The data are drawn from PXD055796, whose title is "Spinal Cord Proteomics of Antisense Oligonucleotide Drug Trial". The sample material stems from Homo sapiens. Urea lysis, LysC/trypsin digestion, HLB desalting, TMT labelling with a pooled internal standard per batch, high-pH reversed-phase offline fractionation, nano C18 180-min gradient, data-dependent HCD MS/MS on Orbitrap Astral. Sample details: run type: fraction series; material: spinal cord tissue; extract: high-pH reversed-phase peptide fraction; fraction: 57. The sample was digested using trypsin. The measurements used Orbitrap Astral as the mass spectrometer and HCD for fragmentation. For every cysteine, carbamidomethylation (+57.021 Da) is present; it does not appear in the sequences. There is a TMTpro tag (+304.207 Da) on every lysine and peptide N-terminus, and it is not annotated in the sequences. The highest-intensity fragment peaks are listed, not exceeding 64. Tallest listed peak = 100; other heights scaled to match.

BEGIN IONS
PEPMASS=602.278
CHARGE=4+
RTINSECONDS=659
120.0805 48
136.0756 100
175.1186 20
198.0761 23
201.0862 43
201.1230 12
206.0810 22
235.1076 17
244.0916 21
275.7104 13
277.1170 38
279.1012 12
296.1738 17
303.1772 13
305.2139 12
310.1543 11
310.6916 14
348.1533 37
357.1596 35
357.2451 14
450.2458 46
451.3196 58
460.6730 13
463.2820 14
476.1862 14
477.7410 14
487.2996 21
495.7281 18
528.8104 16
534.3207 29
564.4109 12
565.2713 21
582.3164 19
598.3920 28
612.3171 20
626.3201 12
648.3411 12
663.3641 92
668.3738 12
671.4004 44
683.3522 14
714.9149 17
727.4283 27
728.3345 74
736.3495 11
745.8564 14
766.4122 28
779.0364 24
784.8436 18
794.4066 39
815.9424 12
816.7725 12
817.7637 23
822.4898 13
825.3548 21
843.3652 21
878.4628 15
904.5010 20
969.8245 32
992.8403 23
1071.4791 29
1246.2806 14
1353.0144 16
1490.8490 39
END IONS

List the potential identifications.
SAAEMYGSSFDLDYDFQR
ID confidence: 0.99

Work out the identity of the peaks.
[(120.0805, "Imm-F"), (136.0756, "Imm-Y"), (175.1186, "y1"), (303.1772, "y2"), (305.2139, "tag ion"), (450.2458, "y3"), (463.2820, "b2"), (534.3207, "b3"), (565.2713, "y4"), (663.3641, "b4"), (728.3345, "y5"), (766.4122, "a5"), (794.4066, "b5"), (825.3548, "y6-H2O"), (843.3652, "y6"), (1071.4791, "y8")]

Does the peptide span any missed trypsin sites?
No missed sites.

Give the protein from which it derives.
Isoform C1 of Heterogeneous nuclear ribonucleoproteins C1/C2 (HNRNPC, P07910-2), residues 100 to 117.

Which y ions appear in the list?
y1, y2, y3, y4, y5, y6 and y8.